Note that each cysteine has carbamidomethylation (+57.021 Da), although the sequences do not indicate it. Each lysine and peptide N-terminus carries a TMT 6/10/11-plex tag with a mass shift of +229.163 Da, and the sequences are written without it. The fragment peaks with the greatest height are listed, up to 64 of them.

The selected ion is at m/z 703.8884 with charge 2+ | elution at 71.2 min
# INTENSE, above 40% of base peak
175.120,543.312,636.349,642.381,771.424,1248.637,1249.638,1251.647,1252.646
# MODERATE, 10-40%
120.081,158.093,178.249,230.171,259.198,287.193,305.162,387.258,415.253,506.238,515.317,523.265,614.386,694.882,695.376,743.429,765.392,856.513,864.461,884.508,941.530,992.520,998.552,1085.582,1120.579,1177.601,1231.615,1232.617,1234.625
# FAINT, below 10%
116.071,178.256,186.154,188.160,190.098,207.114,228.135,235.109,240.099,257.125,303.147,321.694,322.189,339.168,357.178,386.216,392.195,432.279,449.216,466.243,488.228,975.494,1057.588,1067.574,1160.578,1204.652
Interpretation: GQQVEIGGSFR [near certain]
Modified residues: only the fixed ones | Intensity explained: 64% | Protein's organism: Desulfitobacterium hafniense | Observed mass: 1405.762 Da
Labelled peaks:
| m/z | ion |
|---|---|
| 120.081 | imm F |
| 158.093 | y_1-NH3 |
| 175.120 | y_1 |
| 207.114 | internal SF-CO |
| 228.135 | internal QV |
| 230.171 | tag ion |
| 235.109 | internal SF |
| 257.125 | internal QQ |
| 259.198 | a_1 |
| 287.193 | b_1 |
| 305.162 | y_2-NH3 |
| 322.189 | y_2 |
| 339.168 | internal QVE-H2O |
| 357.178 | internal QVE |
| 387.258 | a_2 |
| 392.195 | y_3-NH3 |
| 415.253 | b_2 |
| 449.216 | y_4-NH3 |
| 466.243 | y_4 |
| 506.238 | y_5-NH3 |
| 515.317 | a_3 |
| 523.265 | y_5 |
| 543.312 | b_3 |
| 614.386 | a_4 |
| 636.349 | y_6 |
| 642.381 | b_4 |
| 694.882 | precursor-H2O^2 |
| 695.376 | precursor-NH3^2 |
| 743.429 | a_5 |
| 765.392 | y_7 |
| 771.424 | b_5 |
| 856.513 | a_6 |
| 864.461 | y_8 |
| 884.508 | b_6 |
| 941.530 | b_7 |
| 975.494 | y_9-NH3 |
| 992.520 | y_9 |
| 998.552 | b_8 |
| 1057.588 | a_9 |
| 1067.574 | b_9-H2O |
| 1085.582 | b_9 |
| 1120.579 | y_10 |

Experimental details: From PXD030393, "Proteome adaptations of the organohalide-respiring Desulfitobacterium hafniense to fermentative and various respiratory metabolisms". Source species: Desulfitobacterium hafniense DCB-2. Conditions of this sample: strain: DCB-2; material: cells; extract: OFF-Gel peptide fraction; fraction: 08. The digest was prepared with trypsin. Which instrument and fragmentation? Orbitrap Fusion Lumos and HCD.